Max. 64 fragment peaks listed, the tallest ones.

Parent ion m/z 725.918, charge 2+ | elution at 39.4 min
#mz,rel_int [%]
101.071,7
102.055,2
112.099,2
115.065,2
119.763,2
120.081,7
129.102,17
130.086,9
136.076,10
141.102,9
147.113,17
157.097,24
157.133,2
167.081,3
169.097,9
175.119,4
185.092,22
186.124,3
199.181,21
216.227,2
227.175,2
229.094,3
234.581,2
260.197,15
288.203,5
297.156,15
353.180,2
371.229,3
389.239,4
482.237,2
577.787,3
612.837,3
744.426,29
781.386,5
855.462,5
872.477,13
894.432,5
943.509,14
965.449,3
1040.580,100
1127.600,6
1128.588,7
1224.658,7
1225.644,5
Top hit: LIPSPAQGQAVEIK (confidence 99%)
Mods: none
Theoretical neutral mass: 1449.8191 Da
Explained intensity: 83%
Precursor neutral mass: 1449.821 Da
Order not shown by the fragments: G8-V11
Identified fragments:
- 101.07: Q immonium
- 102.06: E immonium
- 129.10: y1-H2O+
- 130.09: y1-NH3+
- 141.10: internal-PA-CO
- 147.11: y1+
- 157.10: internal-PS-CO
- 167.08: internal-PS-H2O
- 169.10: internal-PA
- 185.09: internal-PS
- 199.18: a2+
- 227.18: b2+
- 260.20: y2+
- 297.16: internal-PAQ
- 353.18: internal-PSPA
- 371.23: y3-H2O+
- 389.24: y3+
- 482.24: internal-PAQGQ
- 612.84: y12++
- 744.43: y7+
- 855.46: y8-NH3+
- 872.48: y8+
- 943.51: y9+
- 1040.58: y10+
- 1127.60: y11+
- 1224.66: y12+

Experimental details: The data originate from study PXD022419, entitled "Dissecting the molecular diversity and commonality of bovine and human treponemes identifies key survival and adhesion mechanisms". Conditions of this sample: organism: Treponema pedis; material: cell pellet. Protein cleavage by trypsin. The instrument was Q Exactive.